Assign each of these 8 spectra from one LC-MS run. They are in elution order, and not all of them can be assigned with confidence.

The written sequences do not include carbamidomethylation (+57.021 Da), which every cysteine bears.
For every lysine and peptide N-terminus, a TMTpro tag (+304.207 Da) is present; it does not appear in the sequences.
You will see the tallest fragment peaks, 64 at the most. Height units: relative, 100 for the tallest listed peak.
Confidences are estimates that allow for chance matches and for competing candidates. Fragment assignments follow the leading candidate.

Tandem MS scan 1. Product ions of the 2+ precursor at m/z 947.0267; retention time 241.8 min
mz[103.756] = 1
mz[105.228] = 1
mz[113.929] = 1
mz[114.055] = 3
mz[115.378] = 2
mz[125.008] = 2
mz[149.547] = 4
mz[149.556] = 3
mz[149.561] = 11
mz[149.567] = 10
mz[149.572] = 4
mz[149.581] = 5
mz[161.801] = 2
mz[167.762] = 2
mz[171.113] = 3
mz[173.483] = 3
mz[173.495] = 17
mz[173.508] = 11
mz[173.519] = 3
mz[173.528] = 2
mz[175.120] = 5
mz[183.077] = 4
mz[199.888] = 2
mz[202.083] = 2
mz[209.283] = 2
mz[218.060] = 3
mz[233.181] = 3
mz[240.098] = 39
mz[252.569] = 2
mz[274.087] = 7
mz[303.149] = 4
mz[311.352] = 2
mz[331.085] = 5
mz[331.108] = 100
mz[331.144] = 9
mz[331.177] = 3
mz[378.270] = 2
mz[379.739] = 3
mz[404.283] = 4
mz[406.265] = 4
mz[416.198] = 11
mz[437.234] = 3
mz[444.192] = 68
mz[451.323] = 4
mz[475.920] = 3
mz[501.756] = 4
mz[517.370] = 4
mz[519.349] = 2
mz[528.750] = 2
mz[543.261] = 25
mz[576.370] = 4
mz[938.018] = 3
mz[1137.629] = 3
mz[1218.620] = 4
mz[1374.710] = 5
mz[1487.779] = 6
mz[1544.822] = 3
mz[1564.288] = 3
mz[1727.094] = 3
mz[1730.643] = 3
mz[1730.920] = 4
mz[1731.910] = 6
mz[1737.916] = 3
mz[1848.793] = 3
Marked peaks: 175.120 y1, 1218.620 y10, 1374.710 y12, 406.265 b1, 519.349 b2, 576.370 b3, 1137.629 b8, 378.270 a1, 938.018 precursor-18^2
First choice: TIGVSNFNPLQ(deam)IER (0.60)

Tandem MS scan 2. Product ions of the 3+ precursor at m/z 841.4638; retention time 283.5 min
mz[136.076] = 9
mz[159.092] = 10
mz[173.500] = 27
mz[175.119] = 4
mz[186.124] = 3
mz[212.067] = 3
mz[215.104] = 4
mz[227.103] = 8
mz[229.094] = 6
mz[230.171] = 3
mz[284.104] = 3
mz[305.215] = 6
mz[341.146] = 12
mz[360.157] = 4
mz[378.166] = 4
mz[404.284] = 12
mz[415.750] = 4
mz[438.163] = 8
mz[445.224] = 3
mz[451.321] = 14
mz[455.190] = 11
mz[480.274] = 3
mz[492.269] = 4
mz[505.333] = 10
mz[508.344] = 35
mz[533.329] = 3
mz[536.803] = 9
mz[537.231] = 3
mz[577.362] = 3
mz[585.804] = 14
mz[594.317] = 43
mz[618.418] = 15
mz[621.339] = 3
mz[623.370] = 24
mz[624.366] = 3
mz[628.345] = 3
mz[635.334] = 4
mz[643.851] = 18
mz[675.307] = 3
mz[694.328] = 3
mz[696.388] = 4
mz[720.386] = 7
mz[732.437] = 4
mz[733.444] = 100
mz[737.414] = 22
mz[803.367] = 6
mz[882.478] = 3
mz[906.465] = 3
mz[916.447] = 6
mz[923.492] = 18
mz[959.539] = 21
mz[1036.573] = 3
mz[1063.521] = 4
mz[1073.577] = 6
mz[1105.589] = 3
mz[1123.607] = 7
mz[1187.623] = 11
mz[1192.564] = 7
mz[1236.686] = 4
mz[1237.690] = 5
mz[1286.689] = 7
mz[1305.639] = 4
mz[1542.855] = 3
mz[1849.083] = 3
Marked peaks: 451.321 y1, 508.344 y2, 623.370 y3, 737.414 y4, 923.492 y5, 1036.573 y6, 1123.607 y7, 1236.686 y8, 404.284 b1, 505.333 b2, 618.418 b3, 733.444 b4, 959.539 b6, 1073.577 b7, 1187.623 b8, 1286.689 b9, 720.386 y4-17, 906.465 y5-17, 1105.589 y7-18, 227.103 internal PE, 229.094 internal NN, 341.146 internal PEN, 455.190 internal PENN, 159.092 imm. W, 305.215 whole tag, 1237.690 y8 13C
First choice: VTIDPENNVISIWNN(deam)GK (0.99)

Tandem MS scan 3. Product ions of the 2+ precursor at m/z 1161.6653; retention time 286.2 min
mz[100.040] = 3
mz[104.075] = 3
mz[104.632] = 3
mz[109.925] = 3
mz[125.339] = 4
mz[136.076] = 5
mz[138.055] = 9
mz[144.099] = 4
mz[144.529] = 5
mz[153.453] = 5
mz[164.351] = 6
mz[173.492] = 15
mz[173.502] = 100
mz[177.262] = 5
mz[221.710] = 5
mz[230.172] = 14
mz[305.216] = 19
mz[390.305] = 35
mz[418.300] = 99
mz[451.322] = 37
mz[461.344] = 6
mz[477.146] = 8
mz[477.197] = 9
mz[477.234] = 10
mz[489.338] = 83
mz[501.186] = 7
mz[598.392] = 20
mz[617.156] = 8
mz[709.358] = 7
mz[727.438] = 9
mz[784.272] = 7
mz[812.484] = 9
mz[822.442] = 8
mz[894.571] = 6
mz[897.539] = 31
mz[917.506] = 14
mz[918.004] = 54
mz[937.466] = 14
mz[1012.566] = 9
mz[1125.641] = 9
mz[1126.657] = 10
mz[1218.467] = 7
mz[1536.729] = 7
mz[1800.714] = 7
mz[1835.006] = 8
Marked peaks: 451.322 y1, 598.392 y2, 727.438 y3, 897.539 y5, 1012.566 y6, 1125.641 y7, 917.506 y14^2, 418.300 b1, 489.338 b2, 812.484 b5, 390.305 a1, 461.344 a2, 305.216 whole tag
First choice: LAPPEGQTVLDGLEFK (0.99)

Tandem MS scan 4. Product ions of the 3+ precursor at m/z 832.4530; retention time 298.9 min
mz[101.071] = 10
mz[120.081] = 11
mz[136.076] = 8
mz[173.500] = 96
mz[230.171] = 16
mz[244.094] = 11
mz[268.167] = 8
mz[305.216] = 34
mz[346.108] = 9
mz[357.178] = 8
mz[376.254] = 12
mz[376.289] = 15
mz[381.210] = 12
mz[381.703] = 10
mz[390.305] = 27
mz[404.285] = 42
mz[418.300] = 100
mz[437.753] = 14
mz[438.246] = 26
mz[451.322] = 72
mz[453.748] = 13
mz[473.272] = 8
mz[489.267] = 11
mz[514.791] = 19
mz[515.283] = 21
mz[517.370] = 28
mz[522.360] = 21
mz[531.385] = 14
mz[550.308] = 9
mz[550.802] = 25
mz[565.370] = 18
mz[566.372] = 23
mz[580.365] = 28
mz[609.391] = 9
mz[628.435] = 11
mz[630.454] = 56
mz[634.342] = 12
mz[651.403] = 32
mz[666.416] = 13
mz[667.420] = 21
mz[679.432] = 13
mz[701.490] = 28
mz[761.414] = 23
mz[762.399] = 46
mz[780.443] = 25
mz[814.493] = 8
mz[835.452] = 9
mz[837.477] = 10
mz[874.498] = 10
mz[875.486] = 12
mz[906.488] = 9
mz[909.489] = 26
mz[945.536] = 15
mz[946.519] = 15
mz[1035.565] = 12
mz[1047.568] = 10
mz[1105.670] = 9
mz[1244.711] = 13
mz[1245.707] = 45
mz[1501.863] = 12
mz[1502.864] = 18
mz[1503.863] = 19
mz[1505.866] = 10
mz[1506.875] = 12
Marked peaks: 451.322 y1, 580.365 y2, 651.403 y3, 780.443 y4, 909.489 y5, 376.254 b1, 634.342 b3, 762.399 b4, 875.486 b5, 946.519 b6, 1047.568 b7, 357.178 internal NLE, 101.071 imm. Q, 305.216 whole tag
First choice: AQ(deam)EQLATALQNLEEAEK (0.95)

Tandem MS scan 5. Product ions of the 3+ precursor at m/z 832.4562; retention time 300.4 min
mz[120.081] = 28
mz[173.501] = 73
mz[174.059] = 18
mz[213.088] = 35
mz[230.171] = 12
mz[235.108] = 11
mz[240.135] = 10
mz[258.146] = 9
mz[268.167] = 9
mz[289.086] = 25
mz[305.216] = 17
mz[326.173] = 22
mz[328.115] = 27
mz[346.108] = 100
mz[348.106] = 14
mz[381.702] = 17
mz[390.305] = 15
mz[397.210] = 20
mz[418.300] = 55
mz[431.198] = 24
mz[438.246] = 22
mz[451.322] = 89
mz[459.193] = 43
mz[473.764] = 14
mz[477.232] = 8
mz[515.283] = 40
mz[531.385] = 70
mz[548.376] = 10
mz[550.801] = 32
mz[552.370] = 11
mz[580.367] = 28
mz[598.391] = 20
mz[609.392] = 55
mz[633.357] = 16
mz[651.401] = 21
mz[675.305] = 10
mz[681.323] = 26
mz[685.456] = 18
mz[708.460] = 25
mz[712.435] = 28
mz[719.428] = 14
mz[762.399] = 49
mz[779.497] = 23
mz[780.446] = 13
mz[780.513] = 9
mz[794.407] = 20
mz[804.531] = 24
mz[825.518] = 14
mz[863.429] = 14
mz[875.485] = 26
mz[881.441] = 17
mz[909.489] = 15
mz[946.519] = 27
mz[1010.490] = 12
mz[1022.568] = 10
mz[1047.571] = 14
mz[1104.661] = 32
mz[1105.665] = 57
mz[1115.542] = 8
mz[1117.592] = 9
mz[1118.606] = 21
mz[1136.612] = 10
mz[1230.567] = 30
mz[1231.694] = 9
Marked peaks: 451.322 y1, 580.367 y2, 651.401 y3, 780.446 y4, 909.489 y5, 1022.568 y6, 1136.612 y7, 633.357 b3, 762.399 b4, 875.485 b5, 946.519 b6, 1047.571 b7, 1118.606 b8, 1231.694 b9, 305.216 whole tag
First choice: AQEQ(deam)LATALQNLEEAEK (0.95)

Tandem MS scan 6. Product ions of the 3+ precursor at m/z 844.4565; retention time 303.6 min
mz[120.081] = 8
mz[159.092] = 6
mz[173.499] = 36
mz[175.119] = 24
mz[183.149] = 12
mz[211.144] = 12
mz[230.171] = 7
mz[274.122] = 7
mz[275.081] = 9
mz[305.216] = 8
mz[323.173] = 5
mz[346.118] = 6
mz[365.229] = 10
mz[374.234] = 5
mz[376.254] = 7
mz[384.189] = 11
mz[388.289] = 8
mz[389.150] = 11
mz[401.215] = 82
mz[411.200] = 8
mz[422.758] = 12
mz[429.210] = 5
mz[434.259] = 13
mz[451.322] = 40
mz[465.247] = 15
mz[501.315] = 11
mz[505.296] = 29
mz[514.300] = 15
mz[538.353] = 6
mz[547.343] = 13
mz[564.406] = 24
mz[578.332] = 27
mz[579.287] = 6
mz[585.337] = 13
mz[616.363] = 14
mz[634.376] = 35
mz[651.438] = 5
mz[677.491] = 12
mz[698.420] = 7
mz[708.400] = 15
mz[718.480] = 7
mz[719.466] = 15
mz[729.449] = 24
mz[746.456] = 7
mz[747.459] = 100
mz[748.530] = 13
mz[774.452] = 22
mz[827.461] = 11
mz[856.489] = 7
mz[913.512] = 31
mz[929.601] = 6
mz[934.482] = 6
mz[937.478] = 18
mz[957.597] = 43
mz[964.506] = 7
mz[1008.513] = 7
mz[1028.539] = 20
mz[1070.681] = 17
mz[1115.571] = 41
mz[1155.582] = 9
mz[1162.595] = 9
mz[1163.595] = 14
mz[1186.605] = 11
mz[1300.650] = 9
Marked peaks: 175.119 y1, 401.215 y3, 514.300 y4, 585.337 y5, 698.420 y6, 856.489 y8, 913.512 y9, 1028.539 y10, 1115.571 y11, 1186.605 y12, 1300.650 y13, 434.259 b1, 547.343 b2, 634.376 b3, 747.459 b4, 957.597 b6, 1070.681 b7, 384.189 y3-17, 616.363 b3-18, 729.449 b4-18, 719.466 a4, 929.601 a6, 183.149 internal LP-28, 211.144 internal LP, 274.122 internal LC, 275.081 internal CN, 346.118 internal CNA, 305.216 whole tag
First choice: EISLPILCNASN(deam)GSALAIPER via the M+1 peak (0.90)

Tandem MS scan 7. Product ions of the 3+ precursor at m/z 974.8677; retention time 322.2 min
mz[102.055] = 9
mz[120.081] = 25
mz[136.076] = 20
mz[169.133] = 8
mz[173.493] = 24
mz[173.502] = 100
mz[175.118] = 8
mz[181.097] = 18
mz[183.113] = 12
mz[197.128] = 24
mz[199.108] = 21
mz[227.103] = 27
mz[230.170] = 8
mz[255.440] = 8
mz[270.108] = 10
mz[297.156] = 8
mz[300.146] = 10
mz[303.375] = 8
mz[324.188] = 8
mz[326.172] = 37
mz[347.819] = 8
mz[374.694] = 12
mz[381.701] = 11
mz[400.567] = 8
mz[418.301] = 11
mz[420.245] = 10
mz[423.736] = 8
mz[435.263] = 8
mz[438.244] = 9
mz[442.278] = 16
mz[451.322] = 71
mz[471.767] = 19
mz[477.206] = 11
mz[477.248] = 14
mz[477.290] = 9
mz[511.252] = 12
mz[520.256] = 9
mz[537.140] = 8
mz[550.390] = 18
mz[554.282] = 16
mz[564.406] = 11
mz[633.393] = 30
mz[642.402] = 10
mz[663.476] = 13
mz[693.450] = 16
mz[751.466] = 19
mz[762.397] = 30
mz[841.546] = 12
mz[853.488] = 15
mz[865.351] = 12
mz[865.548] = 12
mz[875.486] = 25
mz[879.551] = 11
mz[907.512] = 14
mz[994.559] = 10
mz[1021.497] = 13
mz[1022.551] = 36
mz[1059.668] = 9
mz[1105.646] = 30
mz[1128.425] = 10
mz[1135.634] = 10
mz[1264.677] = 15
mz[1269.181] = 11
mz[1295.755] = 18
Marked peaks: 451.322 y1, 564.406 y2, 693.450 y3, 879.551 y5, 1105.646 y7, 762.397 b4, 875.486 b5, 1022.551 b6, 1135.634 b7, 1264.677 b8, 994.559 a6, 326.172 internal PEV, 554.282 internal PEVLD, 102.055 imm. E, 120.081 imm. F
First choice: EAQQ(deam)LFLEPEVLDPESVELK (0.50); EAQ(deam)QLFLEPEVLDPESVELK (0.45)
Too few site-determining ions to place the modification firmly.

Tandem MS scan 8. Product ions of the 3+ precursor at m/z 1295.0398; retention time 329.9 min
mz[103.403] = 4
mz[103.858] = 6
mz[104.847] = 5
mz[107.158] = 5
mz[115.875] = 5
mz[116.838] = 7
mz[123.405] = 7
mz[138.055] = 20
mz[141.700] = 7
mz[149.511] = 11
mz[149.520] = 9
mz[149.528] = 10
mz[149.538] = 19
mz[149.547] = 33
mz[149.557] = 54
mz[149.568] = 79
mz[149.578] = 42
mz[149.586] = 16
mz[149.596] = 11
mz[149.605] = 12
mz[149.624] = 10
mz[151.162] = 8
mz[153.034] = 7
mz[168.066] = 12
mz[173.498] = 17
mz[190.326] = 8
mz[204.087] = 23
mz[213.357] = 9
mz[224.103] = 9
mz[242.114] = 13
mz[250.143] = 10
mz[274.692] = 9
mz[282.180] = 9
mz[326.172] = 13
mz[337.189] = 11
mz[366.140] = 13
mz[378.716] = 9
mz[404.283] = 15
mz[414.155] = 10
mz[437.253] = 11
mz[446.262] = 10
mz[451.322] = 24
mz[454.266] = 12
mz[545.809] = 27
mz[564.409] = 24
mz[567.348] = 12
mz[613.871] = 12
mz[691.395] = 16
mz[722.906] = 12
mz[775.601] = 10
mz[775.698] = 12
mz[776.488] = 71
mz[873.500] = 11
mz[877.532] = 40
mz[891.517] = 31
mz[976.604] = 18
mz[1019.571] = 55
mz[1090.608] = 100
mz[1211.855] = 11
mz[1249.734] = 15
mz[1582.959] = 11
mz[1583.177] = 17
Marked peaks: 451.322 y1, 564.409 y2, 776.488 y4, 877.532 y5, 976.604 y6, 1249.734 y9, 404.283 b1, 691.395 b4, 891.517 b6, 1019.571 b7, 1090.608 b8, 873.500 b6-18, 224.103 internal PGS-18, 242.114 internal PGS, 326.172 internal PDI, 454.266 internal PGSLV, 567.348 internal PGSLVI
First choice: VGTETVQAPGSLVISAYAVCPDITATVTPDLK via the M+1 peak (0.90)

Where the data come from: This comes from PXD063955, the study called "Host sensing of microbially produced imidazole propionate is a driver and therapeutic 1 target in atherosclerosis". The sample was obtained from Mus musculus. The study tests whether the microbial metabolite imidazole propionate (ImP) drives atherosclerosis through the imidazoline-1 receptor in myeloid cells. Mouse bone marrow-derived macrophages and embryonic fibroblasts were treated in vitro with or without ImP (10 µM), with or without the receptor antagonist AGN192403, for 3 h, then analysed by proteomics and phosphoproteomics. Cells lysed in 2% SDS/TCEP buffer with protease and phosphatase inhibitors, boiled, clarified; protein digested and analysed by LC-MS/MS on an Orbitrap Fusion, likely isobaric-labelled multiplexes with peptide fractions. enzyme=trypsin. The spectra come from Orbitrap Fusion, and fragmentation was by HCD.